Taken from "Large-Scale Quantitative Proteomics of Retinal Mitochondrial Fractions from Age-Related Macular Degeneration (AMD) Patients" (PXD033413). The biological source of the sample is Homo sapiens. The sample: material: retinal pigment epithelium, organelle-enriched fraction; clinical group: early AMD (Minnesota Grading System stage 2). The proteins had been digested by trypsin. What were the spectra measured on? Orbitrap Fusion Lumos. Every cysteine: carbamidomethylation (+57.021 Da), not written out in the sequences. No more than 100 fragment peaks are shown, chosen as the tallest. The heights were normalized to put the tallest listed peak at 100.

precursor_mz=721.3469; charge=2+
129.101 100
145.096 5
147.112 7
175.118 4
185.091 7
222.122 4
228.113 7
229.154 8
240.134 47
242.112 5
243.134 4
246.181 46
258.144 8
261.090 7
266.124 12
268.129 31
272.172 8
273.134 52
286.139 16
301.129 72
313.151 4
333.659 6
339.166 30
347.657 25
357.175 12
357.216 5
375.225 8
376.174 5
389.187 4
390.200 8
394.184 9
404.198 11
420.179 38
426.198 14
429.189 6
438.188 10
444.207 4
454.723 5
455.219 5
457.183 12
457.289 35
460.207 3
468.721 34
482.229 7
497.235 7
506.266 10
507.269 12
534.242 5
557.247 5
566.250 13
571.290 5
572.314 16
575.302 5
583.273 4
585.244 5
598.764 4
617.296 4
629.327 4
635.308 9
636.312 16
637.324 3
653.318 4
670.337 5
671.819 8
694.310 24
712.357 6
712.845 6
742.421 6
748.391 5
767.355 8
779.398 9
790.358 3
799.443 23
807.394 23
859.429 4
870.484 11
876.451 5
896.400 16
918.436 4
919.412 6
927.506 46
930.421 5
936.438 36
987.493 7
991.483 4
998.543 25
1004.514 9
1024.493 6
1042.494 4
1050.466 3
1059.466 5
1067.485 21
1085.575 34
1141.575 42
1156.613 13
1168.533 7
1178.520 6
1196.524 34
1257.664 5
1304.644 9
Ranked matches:
* HYHQQIEMEKV (almost certain, 99%)
Elemental formula: C63H96N18O19S
Precursor mass error: -1.9 ppm
Backbone bonds with an ion: 9 of 10
Species: Homo sapiens
Measured neutral mass: 1440.679 Da
Order not fixed by the main ion series: K10-V11
Fragment assignments: 301.129 b2; 273.134 a2; 240.134 int(EK-H2O); 246.181 y2; 1141.575 y9; 420.179 b3-H2O; 936.438 b7; 468.721 b7 2+; 1196.524 b9; 347.657 b5 2+; 694.310 b5; 807.394 b6; 1067.485 b8; 566.250 b4; 266.124 int(HQ); 507.269 int(HQQI); 404.198 b6 2+; 438.188 b3; 506.266 y4; 1304.644 y10; 394.184 int(HQQ); 635.308 y5; 1004.514 y8; 779.398 a6; 229.154 y2-NH3; 375.225 y3; 258.144 int(EK); 1168.533 a9; 261.090 int(EM); 987.493 y8-NH3; 429.189 int(YHQ); 712.845 precursor-NH3 2+; 1178.520 b9-H2O; 919.412 b7-NH3; 712.357 precursor-H2O 2+; 534.242 b8 2+; 571.290 y9 2+; 748.391 y6; 557.247 int(YHQQ); 357.216 y3-H2O; 876.451 y7; 859.429 y7-NH3; 918.436 b7-H2O; 598.764 b9 2+; 389.187 int(MEK); 243.134 int(IE); 617.296 y5-H2O; 1050.466 b8-NH3; 790.358 b6-NH3; 460.207 b7-NH3 2+